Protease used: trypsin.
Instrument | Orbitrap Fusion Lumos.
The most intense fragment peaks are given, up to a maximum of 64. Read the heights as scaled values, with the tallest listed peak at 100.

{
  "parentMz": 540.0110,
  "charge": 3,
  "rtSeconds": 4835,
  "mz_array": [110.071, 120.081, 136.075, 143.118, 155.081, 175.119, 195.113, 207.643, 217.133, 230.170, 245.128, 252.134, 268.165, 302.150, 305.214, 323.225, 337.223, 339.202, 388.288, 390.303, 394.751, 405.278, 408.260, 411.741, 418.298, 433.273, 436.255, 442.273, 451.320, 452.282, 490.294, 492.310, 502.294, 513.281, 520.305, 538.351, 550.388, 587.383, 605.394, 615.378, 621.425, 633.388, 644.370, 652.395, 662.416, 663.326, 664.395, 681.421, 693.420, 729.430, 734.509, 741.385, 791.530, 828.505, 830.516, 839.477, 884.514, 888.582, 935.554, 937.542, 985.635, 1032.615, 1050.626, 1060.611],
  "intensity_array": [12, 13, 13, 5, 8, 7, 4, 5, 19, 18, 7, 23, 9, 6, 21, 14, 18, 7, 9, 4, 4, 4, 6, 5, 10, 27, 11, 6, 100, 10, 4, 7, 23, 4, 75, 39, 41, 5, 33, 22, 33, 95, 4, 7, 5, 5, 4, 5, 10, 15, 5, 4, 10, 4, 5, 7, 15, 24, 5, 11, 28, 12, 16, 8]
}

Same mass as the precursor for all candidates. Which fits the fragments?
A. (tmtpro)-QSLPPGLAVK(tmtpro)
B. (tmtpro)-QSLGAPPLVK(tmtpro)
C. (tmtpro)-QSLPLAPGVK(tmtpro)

Option A, (tmtpro)-QSLPPGLAVK(tmtpro).

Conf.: 0.99
Peaks accounted for: int. PG at 155.081, int. PP at 195.113, int. PPG at 252.134, int. PGL at 268.165, whole tag at 305.214, int. PGLA at 339.202, a1 at 405.278, b1 at 433.273, int. PPGLA at 436.255, y1 at 451.320, a2 at 492.310, b2-H2O at 502.294, b2 at 520.305, y2 at 550.388, a3 at 605.394, b3-H2O at 615.378, y3 at 621.425, b3 at 633.388, y4 at 734.509, y5 at 791.530, b6 at 884.514, y6 at 888.582, y7 at 985.635, b8-H2O at 1050.626